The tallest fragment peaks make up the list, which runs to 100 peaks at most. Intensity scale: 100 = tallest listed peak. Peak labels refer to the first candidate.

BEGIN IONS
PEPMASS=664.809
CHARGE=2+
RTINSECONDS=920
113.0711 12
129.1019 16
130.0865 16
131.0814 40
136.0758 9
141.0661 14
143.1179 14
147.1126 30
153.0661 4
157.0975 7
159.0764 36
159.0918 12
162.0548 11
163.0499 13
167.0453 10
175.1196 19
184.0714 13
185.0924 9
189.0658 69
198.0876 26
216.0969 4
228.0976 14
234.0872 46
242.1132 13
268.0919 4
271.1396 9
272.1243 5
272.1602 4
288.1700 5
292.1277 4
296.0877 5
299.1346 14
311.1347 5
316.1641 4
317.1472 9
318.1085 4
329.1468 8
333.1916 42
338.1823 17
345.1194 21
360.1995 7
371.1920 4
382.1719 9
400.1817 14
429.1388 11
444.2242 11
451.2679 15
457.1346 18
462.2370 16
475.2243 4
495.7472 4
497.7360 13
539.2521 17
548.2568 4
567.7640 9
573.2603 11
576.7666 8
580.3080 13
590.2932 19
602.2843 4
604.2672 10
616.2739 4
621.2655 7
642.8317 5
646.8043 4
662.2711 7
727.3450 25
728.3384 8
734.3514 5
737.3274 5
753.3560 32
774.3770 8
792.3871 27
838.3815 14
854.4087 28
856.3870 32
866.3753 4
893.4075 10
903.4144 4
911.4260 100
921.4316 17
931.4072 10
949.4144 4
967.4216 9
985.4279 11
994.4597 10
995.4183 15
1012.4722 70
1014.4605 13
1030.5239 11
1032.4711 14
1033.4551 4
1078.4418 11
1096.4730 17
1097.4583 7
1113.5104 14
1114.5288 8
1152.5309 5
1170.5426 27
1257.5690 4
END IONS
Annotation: 147.1126 -> y1, 333.1916 -> y2, 462.2370 -> y3, 590.2932 -> y4, 753.3560 -> y5, 854.4087 -> y6, 911.4260 -> y7, 1012.4722 -> y8, 1113.5104 -> y9, 1170.5426 -> y10, 1257.5690 -> y11, 159.0764 -> b2, 216.0969 -> b3, 317.1472 -> b4, 129.1019 -> y1-H2O, 130.0865 -> y1-NH3, 316.1641 -> y2-NH3, 444.2242 -> y3-H2O, 893.4075 -> y7-H2O, 994.4597 -> y8-H2O, 497.7360 -> y8-H2O++, 548.2568 -> y9-H2O++, 1152.5309 -> y10-H2O, 576.7666 -> y10-H2O++, 141.0661 -> b2-H2O, 198.0876 -> b3-H2O, 299.1346 -> b4-H2O, 400.1817 -> b5-H2O, 131.0814 -> a2, 292.1277 -> int(YQ), 136.0758 -> Imm-Y, 159.0918 -> Imm-W
Peptide call: ASGTTGTYQEWK
ID confidence: almost certain, 99%
Modified residues: none; Elemental formula: C58H85N15O21; Species: Homo sapiens; Observed mass: 1327.603 Da; Residues whose order the peaks leave open: none

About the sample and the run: Taxonomy: Homo sapiens. Experimental condition: material: high density lipoprotein (HDL) particles; clinical group: chronic heart failure, NYHA class IIIb; fraction: SCX salt step 10 mM; method: 2D SCX/RP LC-MS/MS, Q Exactive. Which fragmentation method? HCD.